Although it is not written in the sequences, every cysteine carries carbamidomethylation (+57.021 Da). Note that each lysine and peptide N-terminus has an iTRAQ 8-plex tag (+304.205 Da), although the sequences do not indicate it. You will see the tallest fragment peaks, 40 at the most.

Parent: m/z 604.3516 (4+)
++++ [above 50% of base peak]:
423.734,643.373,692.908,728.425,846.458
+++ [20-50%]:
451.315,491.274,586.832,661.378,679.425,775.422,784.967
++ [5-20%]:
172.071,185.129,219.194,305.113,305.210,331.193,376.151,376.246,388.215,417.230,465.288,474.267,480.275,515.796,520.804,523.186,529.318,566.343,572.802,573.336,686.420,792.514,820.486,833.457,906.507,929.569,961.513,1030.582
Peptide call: ADLGNALAVLDQHLLDK, 99%
PTMs: only the fixed ones
Molecular formula: C93[13C]14H180N28[15N]2O32
Calculated monoisotopic mass: 2413.3790 Da
Backbone bonds with an ion: 15 of 16
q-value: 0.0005
From protein: Elongation factor 1-gamma (PHATRDRAFT_26176, B7FUD3)
Location: 125-141
Neutral mass: 2413.377 Da
Stretches of unproven order: L3-G4
Assigned peaks: 451.32 = y1 | 566.34 = y2 | 679.43 = y3 | 792.51 = y4 | 929.57 = y5 | 465.29 = y5^2+ | 529.32 = y6^2+ | 586.83 = y7^2+ | 643.37 = y8^2+ | 692.91 = y9^2+ | 728.43 = y10^2+ | 784.97 = y11^2+ | 820.49 = y12^2+ | 376.25 = b1 | 491.27 = b2 | 661.38 = b4 | 775.42 = b5 | 846.46 = b6 | 1030.58 = b8 | 520.80 = y6-NH3^2+ | 172.07 = GN internal | 185.13 = AL internal | 305.21 = intact tag

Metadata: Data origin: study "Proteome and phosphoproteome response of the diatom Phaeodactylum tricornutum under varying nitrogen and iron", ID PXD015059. The analysed material came from Phaeodactylum tricornutum. Sample conditions: material: cells. enzyme=trypsin. Spectra from LTQ Orbitrap Velos.